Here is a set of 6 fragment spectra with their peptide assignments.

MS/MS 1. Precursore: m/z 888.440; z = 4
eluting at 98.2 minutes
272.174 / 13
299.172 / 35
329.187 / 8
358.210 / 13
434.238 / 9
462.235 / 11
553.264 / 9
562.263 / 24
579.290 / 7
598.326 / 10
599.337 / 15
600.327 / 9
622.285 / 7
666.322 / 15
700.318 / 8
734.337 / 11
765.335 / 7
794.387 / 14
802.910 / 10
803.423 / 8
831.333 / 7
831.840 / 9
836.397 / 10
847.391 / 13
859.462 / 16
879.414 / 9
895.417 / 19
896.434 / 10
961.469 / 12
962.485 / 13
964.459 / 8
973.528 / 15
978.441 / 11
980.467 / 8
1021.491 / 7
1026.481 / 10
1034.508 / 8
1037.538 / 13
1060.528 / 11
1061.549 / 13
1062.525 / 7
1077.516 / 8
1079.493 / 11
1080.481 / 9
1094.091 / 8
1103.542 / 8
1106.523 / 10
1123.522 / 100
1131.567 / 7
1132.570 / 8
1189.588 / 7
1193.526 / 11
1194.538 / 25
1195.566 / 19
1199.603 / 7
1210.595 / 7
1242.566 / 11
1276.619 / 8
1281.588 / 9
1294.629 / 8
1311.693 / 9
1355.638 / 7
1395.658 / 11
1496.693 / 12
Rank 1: GQLYPFSLSSDVQVATFTLTNSAPMTQSFQER
Probability: 90%
Protein match: Endonuclease domain-containing 1 protein (ENDOD1, O94919) | Location: 142-173
Labelled peaks:
272.174 / 13 "n/a"
299.172 / 35 "b3"
329.187 / 8 "n/a"
358.210 / 13 "n/a"
434.238 / 9 "a4"
462.235 / 11 "b4"
553.264 / 9 "y9-H2O++"
562.263 / 24 "y9++"
579.290 / 7 "y4"
598.326 / 10 "n/a"
599.337 / 15 "n/a"
600.327 / 9 "n/a"
622.285 / 7 "n/a"
666.322 / 15 "y5"
700.318 / 8 "n/a"
734.337 / 11 "n/a"
765.335 / 7 "n/a"
794.387 / 14 "y6"
802.910 / 10 "n/a"
803.423 / 8 "n/a"
831.333 / 7 "n/a"
831.840 / 9 "n/a"
836.397 / 10 "n/a"
847.391 / 13 "y15-NH3++"
859.462 / 16 "n/a"
879.414 / 9 "n/a"
895.417 / 19 "y7"
896.434 / 10 "n/a"
961.469 / 12 "n/a"
962.485 / 13 "n/a"
964.459 / 8 "n/a"
973.528 / 15 "n/a"
978.441 / 11 "n/a"
980.467 / 8 "n/a"
1021.491 / 7 "n/a"
1026.481 / 10 "y8"
1034.508 / 8 "n/a"
1037.538 / 13 "n/a"
1060.528 / 11 "n/a"
1061.549 / 13 "n/a"
1062.525 / 7 "b10-H2O"
1077.516 / 8 "n/a"
1079.493 / 11 "n/a"
1080.481 / 9 "n/a"
1094.091 / 8 "n/a"
1103.542 / 8 "n/a"
1106.523 / 10 "n/a"
1123.522 / 100 "y9"
1131.567 / 7 "n/a"
1132.570 / 8 "n/a"
1189.588 / 7 "n/a"
1193.526 / 11 "n/a"
1194.538 / 25 "y10"
1195.566 / 19 "b11"
1199.603 / 7 "n/a"
1210.595 / 7 "n/a"
1242.566 / 11 "n/a"
1276.619 / 8 "b12-H2O"
1281.588 / 9 "y11"
1294.629 / 8 "b12"
1311.693 / 9 "n/a"
1355.638 / 7 "n/a"
1395.658 / 11 "y12"
1496.693 / 12 "y13"

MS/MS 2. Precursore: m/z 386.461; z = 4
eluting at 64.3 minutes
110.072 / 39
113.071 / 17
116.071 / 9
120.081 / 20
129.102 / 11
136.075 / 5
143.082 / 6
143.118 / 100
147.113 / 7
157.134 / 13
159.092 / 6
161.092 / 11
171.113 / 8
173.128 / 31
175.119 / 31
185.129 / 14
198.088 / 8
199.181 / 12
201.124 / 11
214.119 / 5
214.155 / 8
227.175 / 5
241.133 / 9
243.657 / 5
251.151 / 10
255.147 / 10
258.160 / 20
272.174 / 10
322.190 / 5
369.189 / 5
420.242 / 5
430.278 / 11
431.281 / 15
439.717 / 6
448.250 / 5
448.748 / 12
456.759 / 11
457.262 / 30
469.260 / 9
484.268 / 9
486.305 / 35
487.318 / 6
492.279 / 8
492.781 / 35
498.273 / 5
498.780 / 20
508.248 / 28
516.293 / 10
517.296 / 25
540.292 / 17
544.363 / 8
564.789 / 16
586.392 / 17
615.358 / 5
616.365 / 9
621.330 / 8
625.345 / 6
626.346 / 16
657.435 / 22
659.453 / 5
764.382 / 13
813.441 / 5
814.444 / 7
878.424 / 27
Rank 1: TSLLLHNSHAFFR
Probability: 99%
Protein match: Fanconi anemia group D2 protein (FANCD2, Q9BXW9) | Location: 914-926
Labelled peaks:
110.072 / 39 "imm H"
113.071 / 17 "n/a"
116.071 / 9 "n/a"
120.081 / 20 "imm F"
129.102 / 11 "n/a"
136.075 / 5 "n/a"
143.082 / 6 "n/a"
143.118 / 100 "n/a"
147.113 / 7 "n/a"
157.134 / 13 "n/a"
159.092 / 6 "n/a"
161.092 / 11 "a2"
171.113 / 8 "n/a"
173.128 / 31 "n/a"
175.119 / 31 "y1"
185.129 / 14 "n/a"
198.088 / 8 "n/a"
199.181 / 12 "n/a"
201.124 / 11 "n/a"
214.119 / 5 "n/a"
214.155 / 8 "n/a"
227.175 / 5 "n/a"
241.133 / 9 "n/a"
243.657 / 5 "n/a"
251.151 / 10 "n/a"
255.147 / 10 "n/a"
258.160 / 20 "n/a"
272.174 / 10 "n/a"
322.190 / 5 "y2"
369.189 / 5 "n/a"
420.242 / 5 "n/a"
430.278 / 11 "n/a"
431.281 / 15 "n/a"
439.717 / 6 "y7++"
448.250 / 5 "n/a"
448.748 / 12 "n/a"
456.759 / 11 "n/a"
457.262 / 30 "n/a"
469.260 / 9 "y3"
484.268 / 9 "n/a"
486.305 / 35 "n/a"
487.318 / 6 "n/a"
492.279 / 8 "n/a"
492.781 / 35 "n/a"
498.273 / 5 "n/a"
498.780 / 20 "n/a"
508.248 / 28 "y8++"
516.293 / 10 "n/a"
517.296 / 25 "n/a"
540.292 / 17 "y4"
544.363 / 8 "n/a"
564.789 / 16 "y9++"
586.392 / 17 "n/a"
615.358 / 5 "n/a"
616.365 / 9 "n/a"
621.330 / 8 "y10++"
625.345 / 6 "n/a"
626.346 / 16 "n/a"
657.435 / 22 "n/a"
659.453 / 5 "n/a"
764.382 / 13 "y6"
813.441 / 5 "n/a"
814.444 / 7 "n/a"
878.424 / 27 "y7"

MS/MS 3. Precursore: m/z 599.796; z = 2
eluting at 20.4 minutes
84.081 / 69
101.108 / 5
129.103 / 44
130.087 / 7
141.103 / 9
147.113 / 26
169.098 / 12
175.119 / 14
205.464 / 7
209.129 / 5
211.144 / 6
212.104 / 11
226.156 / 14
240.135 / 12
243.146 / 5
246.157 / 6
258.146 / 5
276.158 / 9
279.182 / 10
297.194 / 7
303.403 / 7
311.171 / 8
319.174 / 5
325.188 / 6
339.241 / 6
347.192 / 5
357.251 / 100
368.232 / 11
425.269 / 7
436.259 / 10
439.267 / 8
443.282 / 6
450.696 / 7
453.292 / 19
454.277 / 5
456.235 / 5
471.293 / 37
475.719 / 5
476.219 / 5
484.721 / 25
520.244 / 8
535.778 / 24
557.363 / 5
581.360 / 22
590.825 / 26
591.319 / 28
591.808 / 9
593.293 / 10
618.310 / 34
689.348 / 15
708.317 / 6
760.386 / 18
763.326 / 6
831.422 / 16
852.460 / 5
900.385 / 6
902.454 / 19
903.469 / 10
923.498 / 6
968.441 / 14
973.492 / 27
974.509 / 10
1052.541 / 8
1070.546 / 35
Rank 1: KGIHDADSEAR
Probability: 90%
Protein match: CLIP-associating protein 1 (CLASP1, Q7Z460) | Location: 493-503
Labelled peaks:
84.081 / 69 "imm K-NH3"
101.108 / 5 "a1"
129.103 / 44 "n/a"
130.087 / 7 "n/a"
141.103 / 9 "n/a"
147.113 / 26 "n/a"
169.098 / 12 "b2-NH3"
175.119 / 14 "y1"
205.464 / 7 "n/a"
209.129 / 5 "n/a"
211.144 / 6 "n/a"
212.104 / 11 "n/a"
226.156 / 14 "n/a"
240.135 / 12 "n/a"
243.146 / 5 "n/a"
246.157 / 6 "y2"
258.146 / 5 "n/a"
276.158 / 9 "n/a"
279.182 / 10 "n/a"
297.194 / 7 "n/a"
303.403 / 7 "n/a"
311.171 / 8 "n/a"
319.174 / 5 "n/a"
325.188 / 6 "n/a"
339.241 / 6 "n/a"
347.192 / 5 "n/a"
357.251 / 100 "n/a"
368.232 / 11 "n/a"
425.269 / 7 "n/a"
436.259 / 10 "n/a"
439.267 / 8 "n/a"
443.282 / 6 "n/a"
450.696 / 7 "y8++"
453.292 / 19 "n/a"
454.277 / 5 "n/a"
456.235 / 5 "n/a"
471.293 / 37 "n/a"
475.719 / 5 "n/a"
476.219 / 5 "n/a"
484.721 / 25 "n/a"
520.244 / 8 "n/a"
535.778 / 24 "n/a"
557.363 / 5 "n/a"
581.360 / 22 "n/a"
590.825 / 26 "n/a"
591.319 / 28 "n/a"
591.808 / 9 "n/a"
593.293 / 10 "n/a"
618.310 / 34 "n/a"
689.348 / 15 "n/a"
708.317 / 6 "n/a"
760.386 / 18 "n/a"
763.326 / 6 "y7"
831.422 / 16 "n/a"
852.460 / 5 "n/a"
900.385 / 6 "y8"
902.454 / 19 "n/a"
903.469 / 10 "n/a"
923.498 / 6 "n/a"
968.441 / 14 "n/a"
973.492 / 27 "n/a"
974.509 / 10 "n/a"
1052.541 / 8 "n/a"
1070.546 / 35 "n/a"

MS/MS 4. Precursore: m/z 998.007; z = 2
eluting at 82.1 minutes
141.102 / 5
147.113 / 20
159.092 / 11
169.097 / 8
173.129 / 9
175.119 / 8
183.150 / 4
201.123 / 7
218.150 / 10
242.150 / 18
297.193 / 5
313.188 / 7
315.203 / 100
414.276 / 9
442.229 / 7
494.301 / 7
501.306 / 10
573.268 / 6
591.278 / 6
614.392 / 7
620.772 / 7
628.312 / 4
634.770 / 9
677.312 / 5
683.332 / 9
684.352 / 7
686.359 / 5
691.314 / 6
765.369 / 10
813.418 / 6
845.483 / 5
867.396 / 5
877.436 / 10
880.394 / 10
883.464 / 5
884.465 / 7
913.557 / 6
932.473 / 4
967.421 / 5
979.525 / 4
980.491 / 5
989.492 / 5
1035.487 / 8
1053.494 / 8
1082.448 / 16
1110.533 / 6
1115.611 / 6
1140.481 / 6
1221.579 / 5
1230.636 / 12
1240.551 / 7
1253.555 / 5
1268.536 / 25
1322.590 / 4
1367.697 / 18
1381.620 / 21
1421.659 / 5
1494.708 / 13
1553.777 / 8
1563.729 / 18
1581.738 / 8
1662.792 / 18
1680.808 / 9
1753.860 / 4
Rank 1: LQAEWHDSDWILSVPAK
Probability: 99%
Protein match: ATP-dependent RNA helicase DDX50 (DDX50, Q9BQ39) | Location: 644-660
Labelled peaks:
141.102 / 5 "int. PA-CO"
147.113 / 20 "y1"
159.092 / 11 "imm W"
169.097 / 8 "int. PA"
173.129 / 9 "n/a"
175.119 / 8 "n/a"
183.150 / 4 "n/a"
201.123 / 7 "y2-NH3"
218.150 / 10 "y2"
242.150 / 18 "b2"
297.193 / 5 "y3-H2O"
313.188 / 7 "b3"
315.203 / 100 "y3"
414.276 / 9 "y4"
442.229 / 7 "b4"
494.301 / 7 "n/a"
501.306 / 10 "y5"
573.268 / 6 "n/a"
591.278 / 6 "n/a"
614.392 / 7 "y6"
620.772 / 7 "n/a"
628.312 / 4 "b5"
634.770 / 9 "b10++"
677.312 / 5 "n/a"
683.332 / 9 "n/a"
684.352 / 7 "y12++"
686.359 / 5 "n/a"
691.314 / 6 "b11++"
765.369 / 10 "b6"
813.418 / 6 "n/a"
845.483 / 5 "n/a"
867.396 / 5 "n/a"
877.436 / 10 "y15++"
880.394 / 10 "b7"
883.464 / 5 "n/a"
884.465 / 7 "n/a"
913.557 / 6 "y8"
932.473 / 4 "n/a"
967.421 / 5 "b8"
979.525 / 4 "n/a"
980.491 / 5 "n/a"
989.492 / 5 "prec-NH3++"
1035.487 / 8 "n/a"
1053.494 / 8 "n/a"
1082.448 / 16 "b9"
1110.533 / 6 "n/a"
1115.611 / 6 "y10"
1140.481 / 6 "n/a"
1221.579 / 5 "n/a"
1230.636 / 12 "y11"
1240.551 / 7 "n/a"
1253.555 / 5 "n/a"
1268.536 / 25 "b10"
1322.590 / 4 "n/a"
1367.697 / 18 "y12"
1381.620 / 21 "b11"
1421.659 / 5 "n/a"
1494.708 / 13 "b12"
1553.777 / 8 "y13"
1563.729 / 18 "b13-H2O"
1581.738 / 8 "b13"
1662.792 / 18 "b14-H2O"
1680.808 / 9 "b14"
1753.860 / 4 "y15"

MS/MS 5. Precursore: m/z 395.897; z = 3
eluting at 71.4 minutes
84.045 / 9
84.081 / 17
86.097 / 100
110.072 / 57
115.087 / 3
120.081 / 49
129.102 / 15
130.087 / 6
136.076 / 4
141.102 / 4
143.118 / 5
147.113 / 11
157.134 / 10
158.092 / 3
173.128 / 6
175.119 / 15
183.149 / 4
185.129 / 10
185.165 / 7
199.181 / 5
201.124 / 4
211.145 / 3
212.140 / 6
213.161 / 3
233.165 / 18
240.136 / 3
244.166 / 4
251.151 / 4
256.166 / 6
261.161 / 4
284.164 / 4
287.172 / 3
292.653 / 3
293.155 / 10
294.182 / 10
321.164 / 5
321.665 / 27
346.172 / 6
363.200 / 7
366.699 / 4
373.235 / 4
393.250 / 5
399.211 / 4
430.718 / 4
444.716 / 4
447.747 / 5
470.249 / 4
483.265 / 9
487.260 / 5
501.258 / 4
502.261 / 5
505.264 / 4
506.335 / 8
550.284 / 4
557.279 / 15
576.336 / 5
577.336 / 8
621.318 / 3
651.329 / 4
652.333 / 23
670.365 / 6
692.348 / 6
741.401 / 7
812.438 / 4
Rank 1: FILAALSASHR
Probability: 99%
Protein match: Headcase protein homolog (HECA, Q9UBI9) | Location: 383-393
Labelled peaks:
84.045 / 9 "n/a"
84.081 / 17 "n/a"
86.097 / 100 "imm L/I"
110.072 / 57 "imm H"
115.087 / 3 "n/a"
120.081 / 49 "imm F"
129.102 / 15 "n/a"
130.087 / 6 "n/a"
136.076 / 4 "n/a"
141.102 / 4 "n/a"
143.118 / 5 "n/a"
147.113 / 11 "n/a"
157.134 / 10 "int. LA-CO"
158.092 / 3 "y1-NH3"
173.128 / 6 "int. LS-CO"
175.119 / 15 "y1"
183.149 / 4 "n/a"
185.129 / 10 "int. LA"
185.165 / 7 "n/a"
199.181 / 5 "n/a"
201.124 / 4 "int. LS"
211.145 / 3 "n/a"
212.140 / 6 "n/a"
213.161 / 3 "n/a"
233.165 / 18 "a2"
240.136 / 3 "n/a"
244.166 / 4 "n/a"
251.151 / 4 "n/a"
256.166 / 6 "int. LAA"
261.161 / 4 "b2"
284.164 / 4 "n/a"
287.172 / 3 "n/a"
292.653 / 3 "n/a"
293.155 / 10 "n/a"
294.182 / 10 "n/a"
321.164 / 5 "n/a"
321.665 / 27 "n/a"
346.172 / 6 "n/a"
363.200 / 7 "n/a"
366.699 / 4 "n/a"
373.235 / 4 "n/a"
393.250 / 5 "n/a"
399.211 / 4 "y3"
430.718 / 4 "n/a"
444.716 / 4 "n/a"
447.747 / 5 "n/a"
470.249 / 4 "y4"
483.265 / 9 "n/a"
487.260 / 5 "n/a"
501.258 / 4 "n/a"
502.261 / 5 "n/a"
505.264 / 4 "n/a"
506.335 / 8 "n/a"
550.284 / 4 "n/a"
557.279 / 15 "y5"
576.336 / 5 "n/a"
577.336 / 8 "n/a"
621.318 / 3 "n/a"
651.329 / 4 "n/a"
652.333 / 23 "n/a"
670.365 / 6 "y6"
692.348 / 6 "n/a"
741.401 / 7 "y7"
812.438 / 4 "y8"

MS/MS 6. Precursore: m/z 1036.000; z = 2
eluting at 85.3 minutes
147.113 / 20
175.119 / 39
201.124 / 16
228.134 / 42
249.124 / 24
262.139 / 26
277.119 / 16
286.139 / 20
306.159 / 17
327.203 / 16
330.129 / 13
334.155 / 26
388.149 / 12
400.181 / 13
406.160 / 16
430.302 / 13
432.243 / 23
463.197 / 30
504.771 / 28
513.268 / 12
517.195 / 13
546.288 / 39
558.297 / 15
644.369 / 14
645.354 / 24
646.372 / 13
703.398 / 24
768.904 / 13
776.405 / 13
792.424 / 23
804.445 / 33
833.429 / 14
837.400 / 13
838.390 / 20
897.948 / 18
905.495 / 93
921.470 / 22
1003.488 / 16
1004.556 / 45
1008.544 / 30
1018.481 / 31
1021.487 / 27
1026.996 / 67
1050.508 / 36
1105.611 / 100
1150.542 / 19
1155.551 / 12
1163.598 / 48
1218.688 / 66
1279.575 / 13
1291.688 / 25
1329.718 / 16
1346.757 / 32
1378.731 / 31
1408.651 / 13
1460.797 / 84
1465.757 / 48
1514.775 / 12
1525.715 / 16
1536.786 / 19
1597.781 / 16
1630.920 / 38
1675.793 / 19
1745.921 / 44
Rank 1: EFEEASSKLEEFVNGLDK
Probability: 99%
Protein match: Regulation of nuclear pre-mRNA domain-containing protein 2 (RPRD2, Q5VT52) | Location: 242-259
Labelled peaks:
147.113 / 20 "y1"
175.119 / 39 "n/a"
201.124 / 16 "n/a"
228.134 / 42 "n/a"
249.124 / 24 "a2"
262.139 / 26 "y2"
277.119 / 16 "b2"
286.139 / 20 "int. GLD"
306.159 / 17 "n/a"
327.203 / 16 "n/a"
330.129 / 13 "int. EEA"
334.155 / 26 "n/a"
388.149 / 12 "b3-H2O"
400.181 / 13 "int. NGLD"
406.160 / 16 "b3"
430.302 / 13 "n/a"
432.243 / 23 "y4"
463.197 / 30 "n/a"
504.771 / 28 "n/a"
513.268 / 12 "n/a"
517.195 / 13 "b4-H2O"
546.288 / 39 "y5"
558.297 / 15 "n/a"
644.369 / 14 "n/a"
645.354 / 24 "y6"
646.372 / 13 "n/a"
703.398 / 24 "n/a"
768.904 / 13 "y14++"
776.405 / 13 "n/a"
792.424 / 23 "y7"
804.445 / 33 "n/a"
833.429 / 14 "y15++"
837.400 / 13 "n/a"
838.390 / 20 "n/a"
897.948 / 18 "y16++"
905.495 / 93 "n/a"
921.470 / 22 "y8"
1003.488 / 16 "b9-H2O"
1004.556 / 45 "n/a"
1008.544 / 30 "n/a"
1018.481 / 31 "n/a"
1021.487 / 27 "b9"
1026.996 / 67 "prec-H2O++"
1050.508 / 36 "y9"
1105.611 / 100 "n/a"
1150.542 / 19 "b10"
1155.551 / 12 "n/a"
1163.598 / 48 "y10"
1218.688 / 66 "n/a"
1279.575 / 13 "b11"
1291.688 / 25 "y11"
1329.718 / 16 "n/a"
1346.757 / 32 "n/a"
1378.731 / 31 "y12"
1408.651 / 13 "b12-H2O"
1460.797 / 84 "n/a"
1465.757 / 48 "y13"
1514.775 / 12 "n/a"
1525.715 / 16 "b13"
1536.786 / 19 "y14"
1597.781 / 16 "n/a"
1630.920 / 38 "n/a"
1675.793 / 19 "n/a"
1745.921 / 44 "n/a"

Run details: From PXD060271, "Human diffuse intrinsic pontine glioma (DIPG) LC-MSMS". The origin of the sample is Homo sapiens. Whole cell lysates pulled down with anti-Flag affinity gel; eluates run on SDS-PAGE, Coomassie-stained, all bands excised and in-gel digested; LC-MS/MS on Q Exactive HF; proteins searched against human UniProt at 1% FDR. The peptides come from proteins digested with trypsin. The spectra come from Q Exactive HF, and fragmentation was by HCD.